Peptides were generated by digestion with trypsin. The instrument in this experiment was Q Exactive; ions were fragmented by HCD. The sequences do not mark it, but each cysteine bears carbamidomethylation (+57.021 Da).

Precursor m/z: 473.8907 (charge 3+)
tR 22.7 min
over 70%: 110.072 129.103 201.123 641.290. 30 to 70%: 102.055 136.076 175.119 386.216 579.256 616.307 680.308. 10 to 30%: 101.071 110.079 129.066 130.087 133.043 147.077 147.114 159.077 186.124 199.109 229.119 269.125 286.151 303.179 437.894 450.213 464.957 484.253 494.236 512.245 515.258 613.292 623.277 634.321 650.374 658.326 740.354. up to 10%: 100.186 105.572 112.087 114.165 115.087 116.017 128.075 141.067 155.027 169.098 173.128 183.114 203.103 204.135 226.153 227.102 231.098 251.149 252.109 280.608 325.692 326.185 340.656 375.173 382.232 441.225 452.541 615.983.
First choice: ERPEEVTEM(+15.99)QR
Match probability: 0.99
Next best: none found
Modified residues: oxidation on M9
Calculated mass: 1418.6460 Da
Mass error: +3.0 ppm
Explained intensity: 45%
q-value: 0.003
Measured neutral mass: 1418.650 Da
Cleavage: one end was not made by the enzyme
Residues the ladder does not order: E1-R2, P3-E4
Assigned peaks: 101.071 = Imm-Q, 102.055 = a1, 112.087 = Imm-R-NH3, 175.119 = y1, 269.125 = b2-NH3, 286.151 = b2, 303.179 = y2, 340.656 = y5²⁺, 386.216 = y3-CH4SO, 450.213 = y3, 484.253 = a4, 494.236 = b4-H2O, 512.245 = b4, 515.258 = y4-CH4SO, 579.256 = y4, 613.292 = a5, 616.307 = y5-CH4SO, 623.277 = b10²⁺, 641.290 = b5, 680.308 = y5, 740.354 = b6